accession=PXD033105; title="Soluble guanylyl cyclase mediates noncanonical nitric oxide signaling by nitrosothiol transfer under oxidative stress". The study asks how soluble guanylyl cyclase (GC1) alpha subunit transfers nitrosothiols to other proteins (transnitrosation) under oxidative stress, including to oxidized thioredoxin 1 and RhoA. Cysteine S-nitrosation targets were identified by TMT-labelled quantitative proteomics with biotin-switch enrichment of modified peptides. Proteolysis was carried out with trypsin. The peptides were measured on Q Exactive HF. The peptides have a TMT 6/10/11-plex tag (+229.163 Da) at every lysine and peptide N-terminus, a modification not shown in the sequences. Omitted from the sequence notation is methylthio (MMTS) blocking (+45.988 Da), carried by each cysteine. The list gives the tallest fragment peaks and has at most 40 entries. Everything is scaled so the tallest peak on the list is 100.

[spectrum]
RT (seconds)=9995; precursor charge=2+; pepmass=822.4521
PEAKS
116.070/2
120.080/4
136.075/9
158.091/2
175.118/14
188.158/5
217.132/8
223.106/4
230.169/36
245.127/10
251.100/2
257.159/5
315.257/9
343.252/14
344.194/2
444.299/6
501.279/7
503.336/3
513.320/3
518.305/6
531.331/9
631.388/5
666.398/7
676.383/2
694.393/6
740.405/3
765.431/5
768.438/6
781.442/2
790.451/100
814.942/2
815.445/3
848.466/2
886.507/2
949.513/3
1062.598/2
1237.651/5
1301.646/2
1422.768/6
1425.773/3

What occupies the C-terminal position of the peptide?
Arginine (R).

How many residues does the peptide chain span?
Residue count: 12.

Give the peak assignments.
175.118 y1, 518.305 y4, 631.388 y5, 1301.646 y11, 343.252 b1, 444.299 b2, 531.331 b3, 694.393 b4, 765.431 b5, 158.091 y1-NH3, 257.159 y2-NH3, 501.279 y4-NH3, 886.507 y8-CH4SO, 1237.651 y11-CH4SO, 513.320 b3-H2O, 676.383 b4-H2O, 848.466 b6-CH4SO, 949.513 b7-CH4SO, 1062.598 b8-CH4SO, 315.257 a1, 503.336 a3, 666.398 a4, 790.451 precursor-CH4SO++, 344.194 int PFV, 120.080 Imm-F, 136.075 Imm-Y, 230.169 tag ion

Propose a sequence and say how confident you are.
LTSYAM(ox)TIPFVR
Match probability: 99%
Not ruled out: none

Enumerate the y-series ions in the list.
y1, y4, y5 and y11.

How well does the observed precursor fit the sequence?
Against the calculated m/z of 822.4551, the error is -3.6 ppm.

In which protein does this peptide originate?
Trifunctional enzyme subunit alpha, mitochondrial (Hadha, Q64428, Rattus norvegicus), residues 268 to 279.